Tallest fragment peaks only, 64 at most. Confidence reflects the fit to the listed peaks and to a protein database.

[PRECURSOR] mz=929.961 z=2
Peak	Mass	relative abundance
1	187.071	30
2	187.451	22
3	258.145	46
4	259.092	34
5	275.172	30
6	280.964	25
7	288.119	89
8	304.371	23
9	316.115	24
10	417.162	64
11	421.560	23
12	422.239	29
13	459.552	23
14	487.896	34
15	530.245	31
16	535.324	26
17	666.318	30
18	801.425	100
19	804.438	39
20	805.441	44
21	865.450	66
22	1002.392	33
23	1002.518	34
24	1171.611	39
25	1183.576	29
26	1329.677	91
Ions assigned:
- int. GE, 187.071
- y2-NH3, 258.145
- int. EE, 259.092
- y2, 275.172
- b3, 288.119
- int. GEE, 316.115
- b4, 417.162
- y3, 422.239
- b5, 530.245
- y4, 535.324
- y6, 801.425
- y9, 1171.611
- y11, 1329.677
Putative IDs:
- TGEELSAEQIHELFQK (99%)
Chemical formula: C81H127N21O29; Calculated monoisotopic mass: 1857.9109 Da; Intensity explained: 60%; Cleavages seen: 8 of 15; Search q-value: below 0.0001; Protein match: 2-isopropylmalate synthase (leuA-2, Q8KAP9); Taxon: Chlorobaculum tepidum; Measured neutral mass: 1857.907 Da

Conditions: Sample: Chlorobaculum tepidum TLS. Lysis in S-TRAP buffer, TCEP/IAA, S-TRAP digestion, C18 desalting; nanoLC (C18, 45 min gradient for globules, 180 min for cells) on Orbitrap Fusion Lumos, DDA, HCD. Proteins were proteolysed with trypsin. Fragmentation = HCD.